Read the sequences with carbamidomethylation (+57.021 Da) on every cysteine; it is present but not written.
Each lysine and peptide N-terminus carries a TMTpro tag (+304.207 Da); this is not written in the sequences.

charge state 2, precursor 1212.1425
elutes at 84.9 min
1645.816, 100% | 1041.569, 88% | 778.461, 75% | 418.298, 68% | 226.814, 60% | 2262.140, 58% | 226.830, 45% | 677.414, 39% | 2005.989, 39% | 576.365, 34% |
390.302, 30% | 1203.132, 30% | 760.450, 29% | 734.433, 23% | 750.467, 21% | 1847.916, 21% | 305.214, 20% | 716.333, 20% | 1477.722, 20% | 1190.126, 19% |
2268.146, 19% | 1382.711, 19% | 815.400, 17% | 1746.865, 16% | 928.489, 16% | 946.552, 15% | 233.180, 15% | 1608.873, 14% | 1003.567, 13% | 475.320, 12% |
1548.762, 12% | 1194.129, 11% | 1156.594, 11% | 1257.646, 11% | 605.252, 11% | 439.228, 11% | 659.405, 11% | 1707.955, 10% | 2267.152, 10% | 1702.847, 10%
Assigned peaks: tag ion = 305.214, a1 = 390.302, b1 = 418.298, y3 = 439.228, b2 = 475.320, b3 = 576.365, internal PAGYTD = 605.252, b4-H2O = 659.405, b4 = 677.414, y5 = 716.333, a5 = 750.467, b5-H2O = 760.450, b5 = 778.461, y6 = 815.400, y7 = 928.489, b7 = 946.552, b8 = 1003.567, y8 = 1041.569, y9 = 1156.594, prec-H2O++ = 1203.132, y10 = 1257.646, b11 = 1382.711, y12 = 1477.722, y13 = 1548.762, b13 = 1608.873, y14 = 1645.816, b14 = 1707.955, y15 = 1746.865, y16 = 1847.916, y18 = 2005.989
ID: LGTTTPAGYTDLLVNYTYR 0.99
Modified residues: only the fixed ones; Mass error: -0.0 ppm; Explained intensity: 76%; Backbone bonds with an ion: 15 of 18; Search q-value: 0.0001; Observed mass: 2422.270 Da

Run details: Digestion protease: trypsin. Spectrometer: Orbitrap Fusion Lumos.